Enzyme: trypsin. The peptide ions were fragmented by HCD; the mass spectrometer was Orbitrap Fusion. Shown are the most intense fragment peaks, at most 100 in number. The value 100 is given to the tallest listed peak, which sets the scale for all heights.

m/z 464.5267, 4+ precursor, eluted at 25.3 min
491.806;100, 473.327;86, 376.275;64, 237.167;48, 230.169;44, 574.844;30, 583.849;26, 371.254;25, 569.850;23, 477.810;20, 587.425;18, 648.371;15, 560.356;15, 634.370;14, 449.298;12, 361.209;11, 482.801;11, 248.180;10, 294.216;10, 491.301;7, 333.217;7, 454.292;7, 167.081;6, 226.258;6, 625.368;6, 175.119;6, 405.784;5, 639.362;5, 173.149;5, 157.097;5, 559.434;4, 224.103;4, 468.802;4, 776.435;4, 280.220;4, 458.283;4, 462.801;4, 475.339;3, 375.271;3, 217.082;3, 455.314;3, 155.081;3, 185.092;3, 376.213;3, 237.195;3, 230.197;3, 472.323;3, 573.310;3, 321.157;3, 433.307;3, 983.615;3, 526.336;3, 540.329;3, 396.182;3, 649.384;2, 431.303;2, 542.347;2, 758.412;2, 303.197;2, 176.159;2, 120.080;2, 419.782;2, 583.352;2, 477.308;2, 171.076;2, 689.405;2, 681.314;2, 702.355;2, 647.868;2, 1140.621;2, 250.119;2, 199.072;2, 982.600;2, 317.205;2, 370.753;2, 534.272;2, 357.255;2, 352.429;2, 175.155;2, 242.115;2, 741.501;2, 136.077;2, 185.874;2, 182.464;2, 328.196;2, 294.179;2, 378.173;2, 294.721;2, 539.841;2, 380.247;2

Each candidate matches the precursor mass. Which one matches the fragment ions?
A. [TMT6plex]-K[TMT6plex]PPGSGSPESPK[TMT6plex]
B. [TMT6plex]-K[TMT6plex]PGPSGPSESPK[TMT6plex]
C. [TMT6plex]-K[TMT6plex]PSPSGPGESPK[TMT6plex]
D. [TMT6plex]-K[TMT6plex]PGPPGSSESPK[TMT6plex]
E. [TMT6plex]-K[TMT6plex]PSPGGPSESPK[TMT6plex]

Answer: B, [TMT6plex]-K[TMT6plex]PGPSGPSESPK[TMT6plex]. A count of matched b and y ions gives 12 for A, 16 for B, 9 for C, 14 for D and 13 for E.

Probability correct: 0.99
Interpreted peaks: {"155.081": "internal-PG", "157.097": "internal-PS-CO", "167.081": "internal-PS-H2O", "185.092": "internal-PS", "199.072": "internal-SE-H2O", "217.082": "internal-SE", "224.103": "internal-GPS-H2O", "230.169": "tag ion", "237.167": "y2(2+)", "242.115": "internal-GPS", "294.216": "b1(2+)", "371.254": "b3(2+)", "376.275": "y1", "419.782": "b4(2+)", "454.292": "b5-H2O(2+)", "455.314": "y2-H2O", "473.327": "y2", "482.801": "b6-H2O(2+)", "491.806": "b6(2+)", "540.329": "b7(2+)", "542.347": "y3-H2O", "559.434": "a1", "560.356": "y3", "574.844": "b8-H2O(2+)", "583.849": "b8(2+)", "587.425": "b1", "639.362": "b9-H2O(2+)", "648.371": "b9(2+)", "689.405": "y4", "741.501": "b3", "758.412": "y5-H2O", "776.435": "y5", "982.600": "b6"}